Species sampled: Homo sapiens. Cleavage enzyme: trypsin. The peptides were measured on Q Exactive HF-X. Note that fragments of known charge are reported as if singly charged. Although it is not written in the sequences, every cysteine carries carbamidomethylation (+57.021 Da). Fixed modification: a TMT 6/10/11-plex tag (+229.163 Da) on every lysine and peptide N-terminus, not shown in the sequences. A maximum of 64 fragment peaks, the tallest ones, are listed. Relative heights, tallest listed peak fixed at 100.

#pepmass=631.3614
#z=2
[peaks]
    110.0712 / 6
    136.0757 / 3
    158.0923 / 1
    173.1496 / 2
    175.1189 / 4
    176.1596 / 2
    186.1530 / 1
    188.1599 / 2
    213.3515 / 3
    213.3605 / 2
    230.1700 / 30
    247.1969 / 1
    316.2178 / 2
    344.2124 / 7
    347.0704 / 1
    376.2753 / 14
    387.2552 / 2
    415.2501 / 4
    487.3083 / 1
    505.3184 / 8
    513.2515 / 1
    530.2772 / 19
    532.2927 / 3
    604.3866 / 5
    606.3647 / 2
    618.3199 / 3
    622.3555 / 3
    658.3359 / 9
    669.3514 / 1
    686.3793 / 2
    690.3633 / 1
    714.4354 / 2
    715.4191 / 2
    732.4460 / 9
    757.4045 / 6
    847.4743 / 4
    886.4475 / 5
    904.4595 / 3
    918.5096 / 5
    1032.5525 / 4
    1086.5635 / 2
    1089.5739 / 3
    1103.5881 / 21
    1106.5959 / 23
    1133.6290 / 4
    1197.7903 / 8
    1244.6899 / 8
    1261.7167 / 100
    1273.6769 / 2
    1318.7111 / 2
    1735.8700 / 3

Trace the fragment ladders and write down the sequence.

Since the precursor at m/z 631.3614 has charge 2+, its neutral mass is 1260.708 Da.

Stepping through the y ions from the C-terminus, beginning from water plus a proton (19.018):
y1 376.2753: +357.2575 = K(+229.16)
y2 505.3184: +129.0431 = E
y3 604.3866: +99.0682 = V
y4 732.4460: +128.0594 = Q
y5 847.4743: +115.0283 = D
y6 918.5096: +71.0353 = A
Last y ion to MH+: 343.21 = N with the terminal +229.16

For the b series, read from the N-terminus and start from a proton (1.007):
b1 344.2124: +343.2051 = N with the terminal +229.16
b2 415.2501: +71.0377 = A
b3 530.2772: +115.0271 = D
b4 658.3359: +128.0587 = Q
b5 757.4045: +99.0686 = V
b6 886.4475: +129.0430 = E
The last b ion falls 357.26 short of MH+ minus water, which corresponds to K(+229.16)

The match is the peptide NADQVEK. Its calculated mass is 1260.708 Da.

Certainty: secure, 99%
Identified fragments:
ion	m/z
y1	376.2753
y2	505.3184
y3	604.3866
y4	732.4460
y5	847.4743
y6	918.5096
b1	344.2124
b2	415.2501
b3	530.2772
b4	658.3359
b5	757.4045
b6	886.4475
y2-H2O	487.3083
y4-H2O	714.4354
y4-NH3	715.4191
b3-NH3	513.2515
a1	316.2178
a2	387.2552
prec-H2O^2+	622.3555
prec	1261.7167
cleaved tag	230.1700